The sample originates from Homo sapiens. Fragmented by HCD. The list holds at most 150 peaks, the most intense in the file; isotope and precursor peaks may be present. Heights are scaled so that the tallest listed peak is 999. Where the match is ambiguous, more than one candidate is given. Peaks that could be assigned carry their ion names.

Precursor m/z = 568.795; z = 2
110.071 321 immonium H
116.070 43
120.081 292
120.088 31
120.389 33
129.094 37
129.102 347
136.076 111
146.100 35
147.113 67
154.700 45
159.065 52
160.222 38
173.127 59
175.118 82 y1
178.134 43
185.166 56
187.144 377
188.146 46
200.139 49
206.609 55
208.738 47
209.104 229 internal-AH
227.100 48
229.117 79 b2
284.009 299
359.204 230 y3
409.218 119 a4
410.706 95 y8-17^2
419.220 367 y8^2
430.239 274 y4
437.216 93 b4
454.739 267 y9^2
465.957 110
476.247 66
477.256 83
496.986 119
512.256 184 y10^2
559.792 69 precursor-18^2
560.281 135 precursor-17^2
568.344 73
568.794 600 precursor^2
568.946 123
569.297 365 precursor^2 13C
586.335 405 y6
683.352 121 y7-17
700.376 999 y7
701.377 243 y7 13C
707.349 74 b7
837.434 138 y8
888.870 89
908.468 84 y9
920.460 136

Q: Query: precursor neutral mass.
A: First m/z − 1.00728, then × 2: 1135.575 Da.

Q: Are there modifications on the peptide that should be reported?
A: No, none to report.

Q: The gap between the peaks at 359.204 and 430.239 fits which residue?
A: Difference 71.035, in line with alanine (A) (residue mass 71.037).

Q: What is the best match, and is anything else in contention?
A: IDAHNGVAPSR - 0.99

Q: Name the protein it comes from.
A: Serine/threonine-protein kinase VRK1 (VRK1, Q99986), residues 230 to 240.

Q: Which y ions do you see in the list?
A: y1, y3, y4, y6, y7, y8, y9 and y10.

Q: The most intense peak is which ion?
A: You are looking at y7 at m/z 700.376, which corresponds to the last 7 residues (NGVAPSR), charge 1+.

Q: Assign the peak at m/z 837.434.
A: m/z 837.434 is assigned as y8, that is, the last 8 residues (HNGVAPSR), charge 1+.